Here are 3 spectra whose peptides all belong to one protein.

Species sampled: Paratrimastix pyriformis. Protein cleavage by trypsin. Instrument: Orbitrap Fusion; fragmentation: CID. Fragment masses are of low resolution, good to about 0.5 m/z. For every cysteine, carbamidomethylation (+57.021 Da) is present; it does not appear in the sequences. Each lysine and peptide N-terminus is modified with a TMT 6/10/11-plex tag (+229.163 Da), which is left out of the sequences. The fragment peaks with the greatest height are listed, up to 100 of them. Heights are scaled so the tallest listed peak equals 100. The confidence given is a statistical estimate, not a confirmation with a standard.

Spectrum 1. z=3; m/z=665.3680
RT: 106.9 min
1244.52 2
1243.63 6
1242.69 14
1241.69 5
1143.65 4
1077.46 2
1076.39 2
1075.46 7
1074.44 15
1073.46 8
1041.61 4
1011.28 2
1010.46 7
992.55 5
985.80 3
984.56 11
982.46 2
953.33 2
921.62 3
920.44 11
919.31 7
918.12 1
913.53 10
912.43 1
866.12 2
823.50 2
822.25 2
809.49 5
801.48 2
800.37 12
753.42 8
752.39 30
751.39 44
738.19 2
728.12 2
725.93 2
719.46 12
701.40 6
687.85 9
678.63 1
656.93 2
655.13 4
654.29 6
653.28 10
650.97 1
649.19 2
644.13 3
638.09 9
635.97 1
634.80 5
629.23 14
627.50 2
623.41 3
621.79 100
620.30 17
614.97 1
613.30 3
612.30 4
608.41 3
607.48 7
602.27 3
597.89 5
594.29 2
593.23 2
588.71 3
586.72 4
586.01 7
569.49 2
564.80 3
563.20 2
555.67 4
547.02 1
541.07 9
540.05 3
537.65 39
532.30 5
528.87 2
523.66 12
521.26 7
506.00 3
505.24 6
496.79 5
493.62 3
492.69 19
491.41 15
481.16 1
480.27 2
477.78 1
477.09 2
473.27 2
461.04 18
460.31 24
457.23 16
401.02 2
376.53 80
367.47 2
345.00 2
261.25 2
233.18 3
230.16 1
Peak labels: y2 505.24, y3 620.30, y4 719.46, y7 1010.46, y8^2+ 541.07, y9^2+ 597.89, b6 800.37, b7 913.53, b7^2+ 457.23, b8 984.56, b8^2+ 492.69, b9 1041.61, b9^2+ 521.26, b10^2+ 564.80, b12^2+ 687.85, y3-H2O 602.27, b11-H2O^2+ 629.23, b6 isotope 801.48, y7 isotope 1011.28
Call: VSDGLVLAGSM(ox)VDEK
Chance of being right: 0.95

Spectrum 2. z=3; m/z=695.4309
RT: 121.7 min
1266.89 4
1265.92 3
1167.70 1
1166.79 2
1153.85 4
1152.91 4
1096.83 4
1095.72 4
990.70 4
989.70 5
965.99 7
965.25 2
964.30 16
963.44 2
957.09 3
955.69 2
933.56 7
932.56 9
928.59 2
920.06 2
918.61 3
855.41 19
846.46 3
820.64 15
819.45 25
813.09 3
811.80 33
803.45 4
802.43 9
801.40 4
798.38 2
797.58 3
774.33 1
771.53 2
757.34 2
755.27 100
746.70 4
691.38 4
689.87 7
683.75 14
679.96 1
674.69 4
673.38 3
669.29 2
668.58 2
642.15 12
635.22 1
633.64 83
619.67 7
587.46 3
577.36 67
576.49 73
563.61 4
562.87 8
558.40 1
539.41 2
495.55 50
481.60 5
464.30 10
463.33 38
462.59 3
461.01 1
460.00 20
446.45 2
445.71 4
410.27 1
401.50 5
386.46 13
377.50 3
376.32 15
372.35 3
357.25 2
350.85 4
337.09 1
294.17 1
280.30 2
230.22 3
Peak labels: y1 376.32, y2 463.33, y3 576.49, y4 691.38, y5 819.45, y6 932.56, y7 1095.72, y8 1166.79, b1 587.46, b2^2+ 350.85, b3 771.53, b3^2+ 386.46, b4 918.61, b4^2+ 460.00, b5 989.70, b5^2+ 495.55, b7 1265.92, b7^2+ 633.64, b9^2+ 755.27, b10^2+ 811.80, b11^2+ 855.41, y4-H2O 673.38, y5-H2O 801.40, y5-NH3 or b10-H2O^2+ 802.43, y1 isotope 377.50, y2 isotope 464.30, y5 isotope 820.64, y8 isotope 1167.70
Call: KLAFAYLQDLSK
Chance of being right: 0.99

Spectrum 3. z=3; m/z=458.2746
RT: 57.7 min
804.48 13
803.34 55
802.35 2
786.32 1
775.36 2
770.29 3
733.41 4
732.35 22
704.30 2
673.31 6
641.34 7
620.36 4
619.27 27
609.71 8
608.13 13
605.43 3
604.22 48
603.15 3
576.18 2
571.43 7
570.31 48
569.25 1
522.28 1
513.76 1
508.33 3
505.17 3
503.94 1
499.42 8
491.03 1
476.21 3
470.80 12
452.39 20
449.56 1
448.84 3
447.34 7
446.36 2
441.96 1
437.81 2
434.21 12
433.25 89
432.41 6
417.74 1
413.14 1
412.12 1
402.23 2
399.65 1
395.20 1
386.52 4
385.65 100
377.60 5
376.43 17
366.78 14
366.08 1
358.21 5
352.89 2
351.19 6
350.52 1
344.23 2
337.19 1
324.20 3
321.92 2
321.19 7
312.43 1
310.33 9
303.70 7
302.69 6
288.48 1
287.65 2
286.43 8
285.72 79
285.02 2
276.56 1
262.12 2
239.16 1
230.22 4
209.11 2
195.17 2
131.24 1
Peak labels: y2 433.25, y3 570.31, y3^2+ 285.72, y4 641.34, y4^2+ 321.19, y7^2+ 508.33, b2 505.17, b3 619.27, b3^2+ 310.33, b4 732.35, b4^2+ 366.78, b5 803.34, b6^2+ 470.80, precursor-H2O^3+ 452.39, y2 isotope 434.21, y3 isotope 571.43, b3 isotope 620.36, b4 isotope 733.41, b5 isotope 804.48
Call: QFNLAHGK
Chance of being right: 0.99

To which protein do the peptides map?
25.3 kDa vesicle transport protein (PAPYR_937, A0ABQ8UT58).

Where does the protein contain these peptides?
VSDGLVLAGSMVDEK (11-25), KLAFAYLQDLSK (81-92), QFNLAHGK (93-100).

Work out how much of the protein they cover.
16%, that is 35 of 215 residues.